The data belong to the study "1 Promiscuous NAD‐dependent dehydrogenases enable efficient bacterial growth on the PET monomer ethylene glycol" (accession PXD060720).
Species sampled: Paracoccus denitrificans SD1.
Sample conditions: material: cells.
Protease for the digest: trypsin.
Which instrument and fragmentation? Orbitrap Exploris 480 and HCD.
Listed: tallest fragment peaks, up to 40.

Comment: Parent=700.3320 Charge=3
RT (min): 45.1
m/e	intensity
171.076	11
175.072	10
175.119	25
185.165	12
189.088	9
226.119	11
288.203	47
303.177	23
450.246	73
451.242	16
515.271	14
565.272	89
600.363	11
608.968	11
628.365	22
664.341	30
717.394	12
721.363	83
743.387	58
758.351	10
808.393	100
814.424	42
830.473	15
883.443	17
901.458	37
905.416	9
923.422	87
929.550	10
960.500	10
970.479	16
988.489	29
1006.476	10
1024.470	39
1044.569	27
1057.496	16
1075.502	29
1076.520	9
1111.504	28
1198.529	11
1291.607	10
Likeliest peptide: LRMNIDASSSTDSGVDFGAR (secure, 99%)
Elemental formula: C85H139N27O33S
Precursor error: -0.4 ppm
Bond coverage: 15 of 19
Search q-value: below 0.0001
From protein: Outer membrane porin (Pden_2763, A1B5Q3)
Labelled peaks:
- 808.39: y(8)
- 565.27: y(5)
- 923.42: y(9)
- 721.36: y(7)
- 450.25: y(4)
- 743.39: b(6)
- 814.42: b(7)
- 1024.47: y(10)
- 901.46: b(8)
- 664.34: y(6)
- 988.49: b(9)
- 1111.50: y(11)
- 175.12: y(1)
- 303.18: y(3)
- 628.37: b(5)
- 883.44: b(8)-18
- 970.48: b(9)-18
- 515.27: b(4)
- 1198.53: y(12)
- 171.08: int ST-18
- 600.36: a(5)
- 1291.61: b(12)
- 175.07: int SS
- 189.09: int ST
- 905.42: y(9)-18